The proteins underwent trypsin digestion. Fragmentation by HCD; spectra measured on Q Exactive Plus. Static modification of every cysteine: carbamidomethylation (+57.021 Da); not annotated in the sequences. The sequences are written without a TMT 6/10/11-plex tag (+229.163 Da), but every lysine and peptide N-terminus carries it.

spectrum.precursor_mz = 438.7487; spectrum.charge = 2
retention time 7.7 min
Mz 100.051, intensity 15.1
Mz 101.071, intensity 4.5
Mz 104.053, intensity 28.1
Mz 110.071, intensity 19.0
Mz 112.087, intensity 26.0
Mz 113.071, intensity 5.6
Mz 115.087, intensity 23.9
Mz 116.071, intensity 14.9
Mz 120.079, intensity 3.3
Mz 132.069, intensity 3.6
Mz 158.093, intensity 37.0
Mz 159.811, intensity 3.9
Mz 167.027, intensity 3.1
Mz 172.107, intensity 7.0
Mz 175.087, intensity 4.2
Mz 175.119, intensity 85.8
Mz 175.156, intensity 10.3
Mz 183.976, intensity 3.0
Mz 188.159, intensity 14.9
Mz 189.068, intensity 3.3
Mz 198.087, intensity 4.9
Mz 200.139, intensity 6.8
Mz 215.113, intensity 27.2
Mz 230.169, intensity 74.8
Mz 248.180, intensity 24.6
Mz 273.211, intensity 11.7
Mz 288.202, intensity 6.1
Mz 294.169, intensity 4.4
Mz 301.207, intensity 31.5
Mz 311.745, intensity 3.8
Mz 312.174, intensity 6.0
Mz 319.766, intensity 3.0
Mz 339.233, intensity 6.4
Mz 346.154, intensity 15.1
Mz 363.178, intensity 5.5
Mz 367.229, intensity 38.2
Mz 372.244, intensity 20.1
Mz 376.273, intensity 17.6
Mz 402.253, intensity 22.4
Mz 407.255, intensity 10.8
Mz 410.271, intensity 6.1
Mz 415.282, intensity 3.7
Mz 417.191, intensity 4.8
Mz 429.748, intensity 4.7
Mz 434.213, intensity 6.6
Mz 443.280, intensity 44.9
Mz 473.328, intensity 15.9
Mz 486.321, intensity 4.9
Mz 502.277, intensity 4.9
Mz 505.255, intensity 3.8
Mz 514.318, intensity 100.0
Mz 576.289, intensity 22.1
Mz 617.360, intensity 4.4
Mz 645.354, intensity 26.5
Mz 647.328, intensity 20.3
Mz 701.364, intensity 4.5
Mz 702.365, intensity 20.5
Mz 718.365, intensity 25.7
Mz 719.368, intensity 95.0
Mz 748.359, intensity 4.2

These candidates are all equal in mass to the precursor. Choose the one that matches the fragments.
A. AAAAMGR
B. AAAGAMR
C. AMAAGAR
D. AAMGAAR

It's A: AAAAMGR.

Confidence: almost certain, 99%
Assignments: 514.318: b4; 175.119: y1; 230.169: tag ion; 443.280: b3; 158.093: y1-NH3; 301.207: b1; 104.053: immonium M; 215.113: y2-NH3; 645.354: b5; 112.087: immonium R-NH3; 576.289: y6; 372.244: b2; 346.154: y3-NH3; 273.211: a1; 434.213: y4; 363.178: y3; 486.321: a4; 417.191: y4-NH3; 429.748: prec-H2O^2; 617.360: a5; 505.255: y5; 415.282: a3; 189.068: int MG